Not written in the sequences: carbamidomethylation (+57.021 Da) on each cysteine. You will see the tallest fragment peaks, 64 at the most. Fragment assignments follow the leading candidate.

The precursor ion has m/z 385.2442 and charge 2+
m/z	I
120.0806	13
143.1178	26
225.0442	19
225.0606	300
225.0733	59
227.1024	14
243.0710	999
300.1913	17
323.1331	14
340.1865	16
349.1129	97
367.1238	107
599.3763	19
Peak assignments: a(2) 143.1178, y(5) 599.3763, y(5) 2+ 300.1913
Putative peptide: VAPELLK
Reliability: 0.35
Other contenders: none close

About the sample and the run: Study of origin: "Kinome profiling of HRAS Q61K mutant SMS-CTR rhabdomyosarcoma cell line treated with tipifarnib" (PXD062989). Source species: Homo sapiens. Conditions of this sample: strain: SMS-CTR; material: rhabdomyosarcoma cell line; genotype: HRAS Q61K mutant; extract: multiplexed kinase inhibitor bead enrichment. Digestion of the proteins employed trypsin. The mass spectrometer used was Q Exactive HF, with HCD as the fragmentation method.